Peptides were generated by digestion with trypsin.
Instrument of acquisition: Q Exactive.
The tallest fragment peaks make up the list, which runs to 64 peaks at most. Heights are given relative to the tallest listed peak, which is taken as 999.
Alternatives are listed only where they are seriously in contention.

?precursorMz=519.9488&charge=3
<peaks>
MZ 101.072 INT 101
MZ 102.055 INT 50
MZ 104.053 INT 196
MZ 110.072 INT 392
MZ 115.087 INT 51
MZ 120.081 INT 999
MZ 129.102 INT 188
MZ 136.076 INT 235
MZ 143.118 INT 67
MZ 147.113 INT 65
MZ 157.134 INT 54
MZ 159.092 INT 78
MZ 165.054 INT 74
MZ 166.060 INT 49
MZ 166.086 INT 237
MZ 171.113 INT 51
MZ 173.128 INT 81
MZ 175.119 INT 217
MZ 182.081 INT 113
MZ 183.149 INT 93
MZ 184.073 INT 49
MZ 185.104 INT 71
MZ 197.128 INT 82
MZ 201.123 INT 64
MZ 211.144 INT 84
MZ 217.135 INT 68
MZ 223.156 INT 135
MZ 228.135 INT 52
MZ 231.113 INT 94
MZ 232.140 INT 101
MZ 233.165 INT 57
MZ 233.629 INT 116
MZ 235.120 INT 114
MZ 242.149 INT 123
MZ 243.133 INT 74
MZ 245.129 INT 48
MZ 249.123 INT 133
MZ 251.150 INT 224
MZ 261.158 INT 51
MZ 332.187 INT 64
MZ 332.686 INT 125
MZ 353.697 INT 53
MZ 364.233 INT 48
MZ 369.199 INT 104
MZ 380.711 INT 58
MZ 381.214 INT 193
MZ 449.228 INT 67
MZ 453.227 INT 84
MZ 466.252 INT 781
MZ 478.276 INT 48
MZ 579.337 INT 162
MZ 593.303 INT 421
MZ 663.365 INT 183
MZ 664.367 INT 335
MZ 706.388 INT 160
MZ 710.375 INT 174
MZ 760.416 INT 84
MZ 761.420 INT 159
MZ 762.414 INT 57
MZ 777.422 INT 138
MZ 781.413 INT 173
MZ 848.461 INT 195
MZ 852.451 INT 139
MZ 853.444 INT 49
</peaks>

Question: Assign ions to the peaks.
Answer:
y1: 175.12
y2: 232.14
y3: 369.20
y3++: 185.10
y4: 466.25
y4++: 233.63
y5: 579.34
y6: 710.38
y7: 781.41
y8: 852.45
b2: 251.15
b3: 364.23
b4: 478.28
b5: 593.30
b6: 706.39
b6++: 353.70
b7: 777.42
b8: 848.46
y4-NH3: 449.23
a2: 223.16
internal-LP-CO: 183.15
internal-LP: 211.14
internal-LN: 228.14
internal-PH: 235.12
imm. M: 104.05
imm. H: 110.07

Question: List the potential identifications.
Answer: HLLNDLAAMLPHGR
Reliability: 99%
Other possibilities: none in contention